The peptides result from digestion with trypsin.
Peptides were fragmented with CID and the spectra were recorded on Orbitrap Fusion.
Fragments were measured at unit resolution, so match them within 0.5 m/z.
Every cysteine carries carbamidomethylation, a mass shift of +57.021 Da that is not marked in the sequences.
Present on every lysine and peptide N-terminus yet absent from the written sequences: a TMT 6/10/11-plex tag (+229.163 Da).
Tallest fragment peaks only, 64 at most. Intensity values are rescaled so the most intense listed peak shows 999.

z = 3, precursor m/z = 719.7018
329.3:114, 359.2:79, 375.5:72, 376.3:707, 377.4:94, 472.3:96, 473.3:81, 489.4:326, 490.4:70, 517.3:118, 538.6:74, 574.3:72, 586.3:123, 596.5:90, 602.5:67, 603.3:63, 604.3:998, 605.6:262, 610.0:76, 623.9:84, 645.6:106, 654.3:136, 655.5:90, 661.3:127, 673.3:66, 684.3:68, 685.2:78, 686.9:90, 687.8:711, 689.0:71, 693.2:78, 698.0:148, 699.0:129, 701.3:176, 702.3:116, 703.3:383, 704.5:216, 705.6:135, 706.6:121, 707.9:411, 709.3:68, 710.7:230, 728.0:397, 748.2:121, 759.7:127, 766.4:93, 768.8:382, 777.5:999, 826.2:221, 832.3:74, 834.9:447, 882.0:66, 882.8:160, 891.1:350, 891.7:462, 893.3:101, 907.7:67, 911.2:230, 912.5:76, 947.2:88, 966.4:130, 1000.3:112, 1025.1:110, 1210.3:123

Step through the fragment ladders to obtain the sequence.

The neutral mass is 2156.084 Da for the 3+ precursor at m/z 719.7018.

y series, read from the C-terminus, starting from water plus a proton (19.018):
y1 376.3: +357.3 = K(+229.16)
y2 489.4: +113.1 = L/I
y3 604.3: +114.9 = D
y4 703.3: +99.0 = V
y5 832.3: +129.0 = E
y6 947.2: +114.9 = D
The last y ion falls 1209.9 short of MH+, which corresponds to residues left unassigned

b ladder, starting at 1.007 for a proton, read from the N-terminus:
b1 329.3: +328.3 = V with the terminal +229.16
b3 517.3: +188.0 = possibly G + M, or S + T (order not shown)
b4 574.3: +57.0 = G
b5 661.3: +87.0 = S
b6 748.2: +86.9 = S
b7 911.2: +163.0 = Y

Joining the ladders at b 911.2 and y 947.2: 299.7 = possibly H + Y, or N + W (order not shown)

These steps get as far as V[188.0 Da]GSSY[299.7 Da]DEVDLK, leaving the gaps open. L stands for leucine or isoleucine, which have the same mass.

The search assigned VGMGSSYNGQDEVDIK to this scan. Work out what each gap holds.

- GM: calculated 188.062, observed 188.0
- NGQ: calculated 299.123, observed 299.7
The peptide's calculated mass is 2156.083 Da.

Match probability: 0.99
Peak identities:
777.5 b(13)++
604.3 y(3)
376.3 y(1)
891.7 b(15)++
834.9 b(14)++
728.0 b(12)++
703.3 y(4)
489.4 y(2)
911.2 b(7)
704.5 y(4) isotope
654.3 b(11)-H2O++
661.3 b(5)
586.3 y(3)-H2O
748.2 b(6)
517.3 b(3)
329.3 b(1)
893.3 b(7)-H2O
472.3 y(2)-NH3
377.4 y(1) isotope
947.2 y(6)
623.9 y(9)++
359.2 y(1)-NH3
538.6 y(7)++
832.3 y(5)
574.3 b(4)
490.4 y(2) isotope